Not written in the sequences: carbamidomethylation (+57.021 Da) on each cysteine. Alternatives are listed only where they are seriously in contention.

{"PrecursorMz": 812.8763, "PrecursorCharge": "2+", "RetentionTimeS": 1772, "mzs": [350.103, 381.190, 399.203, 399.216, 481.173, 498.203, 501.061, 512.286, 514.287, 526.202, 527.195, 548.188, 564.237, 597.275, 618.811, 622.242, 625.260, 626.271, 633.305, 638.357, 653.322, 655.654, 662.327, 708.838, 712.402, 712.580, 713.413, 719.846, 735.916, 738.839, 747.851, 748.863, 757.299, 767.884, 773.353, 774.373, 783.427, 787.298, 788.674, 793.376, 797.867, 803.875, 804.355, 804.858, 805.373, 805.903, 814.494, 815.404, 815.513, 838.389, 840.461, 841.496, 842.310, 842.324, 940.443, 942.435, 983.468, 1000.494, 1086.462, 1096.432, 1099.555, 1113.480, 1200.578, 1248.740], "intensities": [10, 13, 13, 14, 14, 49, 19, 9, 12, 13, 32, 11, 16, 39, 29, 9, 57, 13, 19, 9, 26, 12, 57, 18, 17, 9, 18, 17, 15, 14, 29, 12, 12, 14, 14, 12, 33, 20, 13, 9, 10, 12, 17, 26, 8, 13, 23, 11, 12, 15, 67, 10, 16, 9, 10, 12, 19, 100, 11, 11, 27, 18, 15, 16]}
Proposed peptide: WDSHVCGASLLSHR - 99%
PTMs: only the fixed ones
Calculated mass: 1623.7576 Da
Error: -12.0 ppm
Bond coverage: 10 of 13
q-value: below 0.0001
Precursor neutral mass: 1623.738 Da
Termini: one end was not made by the enzyme
Order taken from the database: S9-L10, S12-R14
Matched peaks:
381.190  y(3)-H2O
399.216  y(3)
498.203  a(4)
512.286  y(4)
526.202  b(4)
597.275  a(5)
618.811  y(11)^2
625.260  b(5)
653.322  y(12)-H2O^2
662.327  y(12)^2
712.402  y(6)
719.846  y(13)^2
783.427  y(7)
803.875  parent-H2O^2
804.355  parent-NH3^2
804.858  parent-NH3^2+i
840.461  y(8)
842.324  b(7)
983.468  y(9)-NH3
1000.494  y(9)
1099.555  y(10)
1113.480  b(10)

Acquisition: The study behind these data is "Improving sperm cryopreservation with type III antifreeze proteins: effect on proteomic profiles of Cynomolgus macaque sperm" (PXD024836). Conditions of this sample: organism: Macaca fascicularis; material: sperm. The proteins underwent trypsin digestion. Spectrometer: timsTOF Pro.